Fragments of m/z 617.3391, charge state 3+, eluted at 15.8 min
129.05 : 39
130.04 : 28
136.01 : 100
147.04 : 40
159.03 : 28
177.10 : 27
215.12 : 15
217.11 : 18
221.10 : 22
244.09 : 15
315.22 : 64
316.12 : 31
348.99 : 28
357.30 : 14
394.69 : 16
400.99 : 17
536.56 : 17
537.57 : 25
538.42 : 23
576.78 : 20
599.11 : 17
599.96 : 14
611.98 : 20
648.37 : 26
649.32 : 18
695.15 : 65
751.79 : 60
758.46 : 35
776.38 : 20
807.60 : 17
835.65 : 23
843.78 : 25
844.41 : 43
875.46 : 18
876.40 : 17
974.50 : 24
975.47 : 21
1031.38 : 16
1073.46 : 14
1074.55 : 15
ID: YGQISEVVVVKDRETK (prob. 99%)
Modified residues: none
Elemental formula: C81H136N22O27
Monoisotopic mass: 1848.9945 Da
Backbone bonds with an ion: 10 of 15
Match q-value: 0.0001
Stretches of unproven order: S5-V7, D12-T15
What each peak is:
y1-H2O 129.05
immonium Y 136.01
y1 147.04
b2 221.10
b3 348.99
y9++ or b10++ 537.57
y5 648.37
y12++ 695.15
y13++ 751.79
y6 776.38
y15++ 844.41
y7 875.46
y8 974.50
y9 1073.46
b10 1074.55

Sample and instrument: Origin (species): Xenopus laevis. The sample: material: egg extract; extract: biotinylated H3.3 N-terminal tail peptide pull-down, streptavidin beads. enzyme=trypsin. Spectra were recorded on Orbitrap Fusion using HCD fragmentation. Fragment tolerance: 0.5 m/z.